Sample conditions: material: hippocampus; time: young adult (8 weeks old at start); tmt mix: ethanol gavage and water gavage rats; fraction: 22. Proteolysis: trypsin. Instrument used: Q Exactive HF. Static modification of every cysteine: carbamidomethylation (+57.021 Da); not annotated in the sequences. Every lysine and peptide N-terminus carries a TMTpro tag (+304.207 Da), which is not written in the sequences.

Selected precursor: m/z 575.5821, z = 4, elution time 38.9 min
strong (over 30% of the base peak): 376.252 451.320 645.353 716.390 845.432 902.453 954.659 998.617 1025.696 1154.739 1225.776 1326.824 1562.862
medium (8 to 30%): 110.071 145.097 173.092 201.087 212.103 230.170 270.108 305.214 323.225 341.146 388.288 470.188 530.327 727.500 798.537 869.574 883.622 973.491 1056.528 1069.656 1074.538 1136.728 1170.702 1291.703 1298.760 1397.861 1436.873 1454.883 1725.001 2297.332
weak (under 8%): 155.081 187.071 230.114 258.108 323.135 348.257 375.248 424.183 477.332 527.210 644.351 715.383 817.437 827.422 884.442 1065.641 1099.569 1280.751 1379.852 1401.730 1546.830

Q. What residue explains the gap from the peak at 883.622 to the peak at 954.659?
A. gap=71.037; residue=alanine (A); residue mass=71.037

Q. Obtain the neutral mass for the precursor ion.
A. First m/z − 1.00728, then × 4: 2298.299 Da.

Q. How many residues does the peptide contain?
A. 15 residues long.

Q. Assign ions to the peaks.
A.
145.097  internal AT-CO
155.081  internal PG
173.092  internal AT
187.071  internal DA
201.087  internal AE
212.103  internal GAT-H2O
230.114  internal GAT
258.108  internal AEG
270.108  internal PGD
305.214  intact tag
341.146  internal PGDA
348.257  a1
376.252  b1
451.320  y1
470.188  internal PGDAE
527.210  internal PGDAEG
530.327  b3
645.353  b4
716.390  b5
817.437  a6
827.422  b6-H2O
845.432  b6
883.622  y2
884.442  b7-H2O
902.453  b7
954.659  y3
973.491  b8
1025.696  y4
1056.528  b9-H2O
1074.538  b9
1136.728  y5-H2O
1154.739  y5
1225.776  y6
1326.824  y7
1379.852  y8-H2O
1397.861  y8
1436.873  y9-H2O
1454.883  y9

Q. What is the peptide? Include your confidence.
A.
#1 APGDAEGATAEAAKK (prob. 0.99)